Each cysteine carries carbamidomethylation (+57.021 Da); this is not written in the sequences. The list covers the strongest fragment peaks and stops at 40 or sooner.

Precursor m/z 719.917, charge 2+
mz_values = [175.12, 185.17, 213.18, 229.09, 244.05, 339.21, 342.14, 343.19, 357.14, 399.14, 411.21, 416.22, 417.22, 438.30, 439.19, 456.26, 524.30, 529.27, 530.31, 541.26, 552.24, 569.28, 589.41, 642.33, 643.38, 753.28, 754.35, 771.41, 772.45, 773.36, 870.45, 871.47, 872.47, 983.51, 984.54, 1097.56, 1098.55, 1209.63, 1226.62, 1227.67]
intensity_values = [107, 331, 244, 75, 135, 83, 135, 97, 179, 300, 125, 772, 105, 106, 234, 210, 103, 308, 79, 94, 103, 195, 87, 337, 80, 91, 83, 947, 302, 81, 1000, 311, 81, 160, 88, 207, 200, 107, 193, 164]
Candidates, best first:
#1 LVENLVEIIPGSR | very high
Modified residues: none
Monoisotopic mass: 1437.8191 Da
Intensity explained: 85%
Taxon: Trichodesmium erythraeum
Order taken from the database: L1-V2, P10-S12
Fragment annotation:
175.12: y1
185.17: a2
213.18: b2
244.05: y2-H2O
342.14: b3
399.14: y4-NH3
416.22: y4
417.22: y4 M+1
438.30: b4-H2O
439.19: b4-NH3
456.26: b4
529.27: y5
530.31: y5 M+1
541.26: a5
552.24: b5-NH3
569.28: b5
642.33: y6
643.38: y6 M+1
771.41: y7
772.45: y7 M+1
870.45: y8
871.47: y8 M+1
983.51: y9
984.54: y9 M+1
1097.56: y10
1209.63: y11-NH3
1226.62: y11
1227.67: y11 M+1

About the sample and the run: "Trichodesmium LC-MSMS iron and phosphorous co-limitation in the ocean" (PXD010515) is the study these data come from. The origin of the sample is Trichodesmium erythraeum IMS101. Sample details: strain: IMS101. Cleaved with trypsin. Acquisition was done on Orbitrap Fusion. Fragment tolerance: 0.5 m/z.